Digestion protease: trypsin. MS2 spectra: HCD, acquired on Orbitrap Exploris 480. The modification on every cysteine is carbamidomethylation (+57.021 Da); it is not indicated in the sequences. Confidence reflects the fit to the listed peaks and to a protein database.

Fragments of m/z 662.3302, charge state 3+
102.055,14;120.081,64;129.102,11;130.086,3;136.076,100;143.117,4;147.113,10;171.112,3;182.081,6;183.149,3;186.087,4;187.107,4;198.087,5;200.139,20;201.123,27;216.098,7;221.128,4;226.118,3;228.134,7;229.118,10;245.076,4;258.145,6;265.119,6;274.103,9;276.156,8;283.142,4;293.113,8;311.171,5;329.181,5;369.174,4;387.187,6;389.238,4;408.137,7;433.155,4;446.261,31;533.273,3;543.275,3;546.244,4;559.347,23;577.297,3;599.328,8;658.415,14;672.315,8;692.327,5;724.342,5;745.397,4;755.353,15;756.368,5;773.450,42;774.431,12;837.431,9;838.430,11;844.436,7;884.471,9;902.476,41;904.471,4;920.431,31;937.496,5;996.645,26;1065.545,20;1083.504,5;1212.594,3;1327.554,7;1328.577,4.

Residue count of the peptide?
It has 17 residues.

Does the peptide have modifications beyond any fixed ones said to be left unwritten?
No, nothing to report.

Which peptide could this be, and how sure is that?
* DLDKAETFYEDVLGLEK [very strong]

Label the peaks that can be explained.
102.055 = E immonium; 120.081 = F immonium; 129.102 = y1-H2O; 130.086 = y1-NH3; 136.076 = Y immonium; 143.117 = int. LG-CO; 147.113 = y1; 171.112 = int. LG; 200.139 = int. KA; 201.123 = a2; 229.118 = b2; 245.076 = int. ED; 258.145 = y2-H2O; 265.119 = int. YE-CO; 276.156 = y2; 293.113 = int. YE; 311.171 = int. KAE-H2O; 329.181 = int. KAE; 387.187 = b7^2; 389.238 = y3; 408.137 = int. YED; 446.261 = y4; 533.273 = y9^2; 543.275 = b5; 559.347 = y5; 658.415 = y6; 672.315 = b6; 755.353 = b7-H2O; 773.450 = y7; 884.471 = y8-H2O; 902.476 = y8; 920.431 = b8; 1065.545 = y9; 1083.504 = b9; 1212.594 = y10; 1327.554 = b11

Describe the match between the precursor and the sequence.
The error is +0.5 ppm, given a calculated m/z of 662.3298.

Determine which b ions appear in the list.
b2, b5, b6, b7, b8, b9 and b11.

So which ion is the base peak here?
m/z 136.076 is assigned as Y immonium, that is, the immonium ion of tyrosine.